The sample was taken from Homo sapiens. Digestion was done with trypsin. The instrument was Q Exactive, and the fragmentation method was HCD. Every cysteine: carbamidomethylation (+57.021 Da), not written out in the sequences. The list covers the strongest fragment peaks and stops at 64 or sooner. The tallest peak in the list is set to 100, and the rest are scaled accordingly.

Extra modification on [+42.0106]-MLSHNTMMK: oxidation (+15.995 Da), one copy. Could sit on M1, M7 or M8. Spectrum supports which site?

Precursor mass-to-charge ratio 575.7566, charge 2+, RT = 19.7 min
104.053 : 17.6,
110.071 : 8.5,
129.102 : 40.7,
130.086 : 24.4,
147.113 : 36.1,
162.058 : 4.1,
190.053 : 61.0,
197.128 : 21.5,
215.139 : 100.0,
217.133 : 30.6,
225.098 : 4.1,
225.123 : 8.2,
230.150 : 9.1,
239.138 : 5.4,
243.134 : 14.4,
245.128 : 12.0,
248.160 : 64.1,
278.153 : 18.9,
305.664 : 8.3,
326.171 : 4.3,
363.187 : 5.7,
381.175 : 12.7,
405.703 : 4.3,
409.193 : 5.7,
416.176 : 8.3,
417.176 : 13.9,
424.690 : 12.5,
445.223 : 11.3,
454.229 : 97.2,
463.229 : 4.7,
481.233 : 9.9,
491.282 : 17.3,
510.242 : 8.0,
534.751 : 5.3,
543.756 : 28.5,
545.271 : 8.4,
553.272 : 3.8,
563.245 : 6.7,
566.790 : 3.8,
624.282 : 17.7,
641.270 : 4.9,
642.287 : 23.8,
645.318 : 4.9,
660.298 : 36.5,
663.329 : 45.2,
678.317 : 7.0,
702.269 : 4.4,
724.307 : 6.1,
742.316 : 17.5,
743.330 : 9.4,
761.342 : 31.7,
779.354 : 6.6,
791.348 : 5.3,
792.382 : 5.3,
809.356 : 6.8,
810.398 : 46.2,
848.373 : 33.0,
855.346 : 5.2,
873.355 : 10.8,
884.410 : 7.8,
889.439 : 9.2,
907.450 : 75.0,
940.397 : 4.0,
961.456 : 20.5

M1 is the modified position, so the peptide reads [+42.0106]-M[+15.9949]LSHNTMMK. Supporting ion data: b(1) at 190.053, y(6) at 761.342 and y(7) at 848.373. Fit: M1, not M7. A modification at M1 accounts for b(1) at 190.053, y(6) at 761.342 and y(7) at 848.373, whereas one at M8 does not.

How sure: high
Fragment ions:
190.053 b(1)
129.102 y(1)-H2O
147.113 y(1)
848.373 y(7)
761.342 y(6)
543.756 precursor-CH4SO^2+
130.086 y(1)-NH3
961.456 y(8)
278.153 y(2)
624.282 y(5)
104.053 imm M
742.316 b(6)
381.175 y(6)^2+
424.690 y(7)^2+
873.355 b(7)
481.233 y(8)^2+
743.330 y(6)-H2O
110.071 imm H
416.176 y(7)-NH3^2+
510.242 y(4)
678.317 b(6)-CH4SO
809.356 b(7)-CH4SO
724.307 b(6)-H2O
409.193 y(3)
239.138 b(2)-CH4SO
855.346 b(7)-H2O
641.270 b(5)
463.229 b(4)-CH4SO
326.171 b(3)-CH4SO
162.058 a(1)
940.397 b(8)-CH4SO